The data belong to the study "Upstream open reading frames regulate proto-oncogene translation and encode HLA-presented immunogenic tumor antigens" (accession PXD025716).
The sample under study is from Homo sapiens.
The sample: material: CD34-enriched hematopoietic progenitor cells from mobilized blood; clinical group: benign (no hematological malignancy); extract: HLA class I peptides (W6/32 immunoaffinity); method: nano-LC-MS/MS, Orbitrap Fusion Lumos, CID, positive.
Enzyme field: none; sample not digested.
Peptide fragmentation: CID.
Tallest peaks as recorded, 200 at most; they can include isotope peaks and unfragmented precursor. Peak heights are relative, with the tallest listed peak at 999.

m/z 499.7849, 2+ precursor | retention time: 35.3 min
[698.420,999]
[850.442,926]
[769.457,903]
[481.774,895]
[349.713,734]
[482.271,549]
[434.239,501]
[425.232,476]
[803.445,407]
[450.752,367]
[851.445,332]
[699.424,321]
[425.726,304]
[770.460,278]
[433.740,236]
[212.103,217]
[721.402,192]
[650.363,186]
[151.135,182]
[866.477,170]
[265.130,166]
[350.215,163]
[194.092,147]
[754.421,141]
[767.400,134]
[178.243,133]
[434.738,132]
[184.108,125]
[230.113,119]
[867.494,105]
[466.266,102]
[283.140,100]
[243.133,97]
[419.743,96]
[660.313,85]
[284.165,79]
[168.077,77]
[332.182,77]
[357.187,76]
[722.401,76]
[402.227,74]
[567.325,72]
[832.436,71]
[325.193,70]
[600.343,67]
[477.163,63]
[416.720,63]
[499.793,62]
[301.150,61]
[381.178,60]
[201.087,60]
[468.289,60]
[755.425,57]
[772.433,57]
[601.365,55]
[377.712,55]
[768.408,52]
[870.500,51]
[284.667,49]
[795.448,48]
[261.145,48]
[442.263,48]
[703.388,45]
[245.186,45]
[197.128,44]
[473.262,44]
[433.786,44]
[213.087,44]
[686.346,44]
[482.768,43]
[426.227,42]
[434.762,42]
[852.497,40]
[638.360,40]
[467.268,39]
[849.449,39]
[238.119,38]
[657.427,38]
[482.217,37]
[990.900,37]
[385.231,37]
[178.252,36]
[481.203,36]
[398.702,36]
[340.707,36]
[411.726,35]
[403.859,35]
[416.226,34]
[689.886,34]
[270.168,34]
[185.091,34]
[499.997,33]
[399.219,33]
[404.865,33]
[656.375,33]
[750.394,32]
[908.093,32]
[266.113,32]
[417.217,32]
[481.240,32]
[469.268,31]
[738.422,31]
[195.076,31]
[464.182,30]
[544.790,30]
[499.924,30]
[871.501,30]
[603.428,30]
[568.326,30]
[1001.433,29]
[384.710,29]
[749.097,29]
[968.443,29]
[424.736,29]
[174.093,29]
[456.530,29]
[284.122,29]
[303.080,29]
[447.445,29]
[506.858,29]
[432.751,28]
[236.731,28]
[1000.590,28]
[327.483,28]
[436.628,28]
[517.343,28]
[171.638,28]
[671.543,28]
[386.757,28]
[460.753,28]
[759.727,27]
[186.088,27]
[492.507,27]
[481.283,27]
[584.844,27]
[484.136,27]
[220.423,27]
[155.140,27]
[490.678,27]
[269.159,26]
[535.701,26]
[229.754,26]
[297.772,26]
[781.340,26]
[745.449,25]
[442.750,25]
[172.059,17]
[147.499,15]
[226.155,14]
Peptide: QTAPLRAEL
Conf.: 0.99
Molecular formula: C43H75N13O14 | Monoisotopic mass: 997.5556 Da | Explained intensity: 52% | Bond coverage: 7 of 8 | From protein: Programmed cell death protein 7 (PDCD7, Q8N8D1) | Residues: 211-219 | Organism: Homo sapiens | Order not shown by the fragments: L5-R6
Fragment matches: 698.420 y6; 850.442 b8-NH3; 769.457 y7; 349.713 y6++; 434.239 b8++; 425.232 b8-H2O++; 851.445 b8-NH3 M+1; 699.424 y6 M+1; 425.726 b8-NH3++; 770.460 y7 M+1; 212.103 b2-H2O; 721.402 b7-NH3; 650.363 b6-NH3; 350.215 y6++ M+1; 434.738 b8++ M+1; 230.113 b2; 283.140 b3-H2O; 243.133 y2-H2O; 332.182 y3; 357.187 RAE internal; 722.401 b7-NH3 M+1; 567.325 PLRAE internal; 325.193 b6-H2O++; 301.150 b3; 381.178 b4-NH3; 201.087 AE internal; 601.365 y5; 870.500 y8; 261.145 y2; 213.087 b2-NH3; 426.227 b8-NH3++ M+1; 852.497 y8-H2O; 849.449 b8-H2O; 385.231 y7++; 340.707 y6-H2O++; 738.422 b7; 871.501 y8 M+1; 568.326 PLRAE internal M+1; 284.122 b3-NH3